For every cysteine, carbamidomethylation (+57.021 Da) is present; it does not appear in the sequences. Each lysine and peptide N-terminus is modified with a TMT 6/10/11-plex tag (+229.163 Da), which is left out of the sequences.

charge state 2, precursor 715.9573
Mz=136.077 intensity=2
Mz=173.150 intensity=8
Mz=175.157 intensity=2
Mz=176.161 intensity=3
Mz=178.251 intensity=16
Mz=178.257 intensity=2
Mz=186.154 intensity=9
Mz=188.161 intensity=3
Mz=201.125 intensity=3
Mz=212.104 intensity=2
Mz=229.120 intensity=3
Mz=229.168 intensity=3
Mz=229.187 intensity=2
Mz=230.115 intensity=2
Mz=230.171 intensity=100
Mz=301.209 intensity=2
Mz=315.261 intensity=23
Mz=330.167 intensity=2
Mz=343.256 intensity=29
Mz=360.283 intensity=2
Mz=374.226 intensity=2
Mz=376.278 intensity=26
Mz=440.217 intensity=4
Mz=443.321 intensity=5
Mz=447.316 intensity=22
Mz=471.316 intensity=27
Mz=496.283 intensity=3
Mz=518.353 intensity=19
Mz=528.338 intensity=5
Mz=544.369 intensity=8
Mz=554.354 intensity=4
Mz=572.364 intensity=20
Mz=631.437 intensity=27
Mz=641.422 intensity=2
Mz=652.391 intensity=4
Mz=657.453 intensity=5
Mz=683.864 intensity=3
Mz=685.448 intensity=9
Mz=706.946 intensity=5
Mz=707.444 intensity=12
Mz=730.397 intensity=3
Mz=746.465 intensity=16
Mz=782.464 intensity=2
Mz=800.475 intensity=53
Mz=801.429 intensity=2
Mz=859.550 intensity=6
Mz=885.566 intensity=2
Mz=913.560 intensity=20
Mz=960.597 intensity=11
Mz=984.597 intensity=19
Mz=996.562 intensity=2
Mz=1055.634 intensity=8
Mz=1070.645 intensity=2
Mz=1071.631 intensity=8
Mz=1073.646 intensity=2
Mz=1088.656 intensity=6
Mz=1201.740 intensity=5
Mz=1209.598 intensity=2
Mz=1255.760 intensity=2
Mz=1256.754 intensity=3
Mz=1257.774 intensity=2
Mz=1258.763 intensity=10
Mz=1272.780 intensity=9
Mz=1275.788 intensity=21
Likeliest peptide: LQTIDLAAK
Chance of being right: 99%
Close rivals: n/a
Mods: only the fixed ones | Precursor mass error: +6.3 ppm | Matched intensity: 78% | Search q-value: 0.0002 | Protein match: Radical SAM domain protein (Dhaf_1926, B8FR51) | Residues: 184-192 | Species: Desulfitobacterium hafniense | Residues whose order the peaks leave open: none
Assigned peaks:
Mz=136.077 intensity=2 ann=n/a
Mz=173.150 intensity=8 ann=n/a
Mz=175.157 intensity=2 ann=n/a
Mz=176.161 intensity=3 ann=n/a
Mz=178.251 intensity=16 ann=n/a
Mz=178.257 intensity=2 ann=n/a
Mz=186.154 intensity=9 ann=n/a
Mz=188.161 intensity=3 ann=n/a
Mz=201.125 intensity=3 ann=int(ID-CO)
Mz=212.104 intensity=2 ann=int(QT-H2O)
Mz=229.120 intensity=3 ann=int(ID)
Mz=229.168 intensity=3 ann=n/a
Mz=229.187 intensity=2 ann=n/a
Mz=230.115 intensity=2 ann=int(QT)
Mz=230.171 intensity=100 ann=whole tag
Mz=301.209 intensity=2 ann=n/a
Mz=315.261 intensity=23 ann=a_1
Mz=330.167 intensity=2 ann=int(TID)
Mz=343.256 intensity=29 ann=b_1
Mz=360.283 intensity=2 ann=n/a
Mz=374.226 intensity=2 ann=n/a
Mz=376.278 intensity=26 ann=y_1
Mz=440.217 intensity=4 ann=n/a
Mz=443.321 intensity=5 ann=a_2
Mz=447.316 intensity=22 ann=y_2
Mz=471.316 intensity=27 ann=b_2
Mz=496.283 intensity=3 ann=n/a
Mz=518.353 intensity=19 ann=y_3
Mz=528.338 intensity=5 ann=n/a
Mz=544.369 intensity=8 ann=a_3
Mz=554.354 intensity=4 ann=b_3-H2O
Mz=572.364 intensity=20 ann=b_3
Mz=631.437 intensity=27 ann=y_4
Mz=641.422 intensity=2 ann=n/a
Mz=652.391 intensity=4 ann=n/a
Mz=657.453 intensity=5 ann=a_4
Mz=683.864 intensity=3 ann=n/a
Mz=685.448 intensity=9 ann=b_4
Mz=706.946 intensity=5 ann=p-H2O++
Mz=707.444 intensity=12 ann=p-NH3++
Mz=730.397 intensity=3 ann=n/a
Mz=746.465 intensity=16 ann=y_5
Mz=782.464 intensity=2 ann=b_5-H2O
Mz=800.475 intensity=53 ann=b_5
Mz=801.429 intensity=2 ann=n/a
Mz=859.550 intensity=6 ann=y_6
Mz=885.566 intensity=2 ann=a_6
Mz=913.560 intensity=20 ann=b_6
Mz=960.597 intensity=11 ann=y_7
Mz=984.597 intensity=19 ann=b_7
Mz=996.562 intensity=2 ann=n/a
Mz=1055.634 intensity=8 ann=b_8
Mz=1070.645 intensity=2 ann=y_8-H2O
Mz=1071.631 intensity=8 ann=y_8-NH3
Mz=1073.646 intensity=2 ann=n/a
Mz=1088.656 intensity=6 ann=y_8
Mz=1201.740 intensity=5 ann=n/a
Mz=1209.598 intensity=2 ann=n/a
Mz=1255.760 intensity=2 ann=n/a
Mz=1256.754 intensity=3 ann=n/a
Mz=1257.774 intensity=2 ann=n/a
Mz=1258.763 intensity=10 ann=n/a
Mz=1272.780 intensity=9 ann=n/a
Mz=1275.788 intensity=21 ann=n/a

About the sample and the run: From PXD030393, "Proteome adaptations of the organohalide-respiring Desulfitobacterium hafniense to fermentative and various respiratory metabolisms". The biological source of the sample is Desulfitobacterium hafniense DCB-2. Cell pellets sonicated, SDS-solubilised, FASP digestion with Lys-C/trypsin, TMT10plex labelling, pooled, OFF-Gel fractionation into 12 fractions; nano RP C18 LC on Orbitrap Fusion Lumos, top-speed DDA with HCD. Recorded for this sample: strain: DCB-2; material: cells; extract: OFF-Gel peptide fraction; fraction: 07. The enzyme used for digestion was trypsin. MS2 spectra: HCD, acquired on Orbitrap Fusion Lumos.